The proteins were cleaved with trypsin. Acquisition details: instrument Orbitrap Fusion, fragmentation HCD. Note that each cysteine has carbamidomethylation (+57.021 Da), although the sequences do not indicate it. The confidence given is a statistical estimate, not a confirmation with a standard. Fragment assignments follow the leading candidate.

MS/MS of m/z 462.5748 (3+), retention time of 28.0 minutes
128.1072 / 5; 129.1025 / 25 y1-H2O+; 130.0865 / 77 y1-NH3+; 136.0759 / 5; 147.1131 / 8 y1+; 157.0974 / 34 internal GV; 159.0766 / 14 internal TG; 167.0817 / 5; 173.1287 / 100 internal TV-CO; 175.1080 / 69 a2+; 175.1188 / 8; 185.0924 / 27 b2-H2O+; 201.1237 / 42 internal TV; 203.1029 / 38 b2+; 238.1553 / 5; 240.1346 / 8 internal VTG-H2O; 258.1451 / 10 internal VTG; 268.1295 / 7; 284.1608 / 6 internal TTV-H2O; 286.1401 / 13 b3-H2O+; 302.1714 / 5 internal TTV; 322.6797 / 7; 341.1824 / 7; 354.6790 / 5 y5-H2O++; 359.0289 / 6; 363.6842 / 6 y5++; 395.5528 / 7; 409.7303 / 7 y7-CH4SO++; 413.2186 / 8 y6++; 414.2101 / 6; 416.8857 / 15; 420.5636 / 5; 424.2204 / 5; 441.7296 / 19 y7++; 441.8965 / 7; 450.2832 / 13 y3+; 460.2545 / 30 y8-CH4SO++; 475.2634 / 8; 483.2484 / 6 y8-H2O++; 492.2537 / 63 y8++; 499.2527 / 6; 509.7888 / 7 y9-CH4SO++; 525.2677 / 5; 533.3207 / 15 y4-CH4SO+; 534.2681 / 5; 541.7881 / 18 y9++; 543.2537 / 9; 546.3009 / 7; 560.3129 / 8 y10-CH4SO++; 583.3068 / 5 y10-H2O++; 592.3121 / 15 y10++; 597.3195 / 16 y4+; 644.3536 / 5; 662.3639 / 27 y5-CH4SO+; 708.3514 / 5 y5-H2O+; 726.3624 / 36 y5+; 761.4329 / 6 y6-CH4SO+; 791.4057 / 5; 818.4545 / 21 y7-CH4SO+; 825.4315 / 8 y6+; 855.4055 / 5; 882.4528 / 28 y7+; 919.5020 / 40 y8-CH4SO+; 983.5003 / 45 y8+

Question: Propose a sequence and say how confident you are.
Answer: {"TTTVTGVEM(+15.99)FRK": "99%"}

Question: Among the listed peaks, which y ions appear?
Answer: y1, y3, y4, y5, y6, y7, y8, y9 and y10.

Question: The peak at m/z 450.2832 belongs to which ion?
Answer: The signal at m/z 450.2832 corresponds to y3+, namely the last 3 residues (FRK), charge 1+.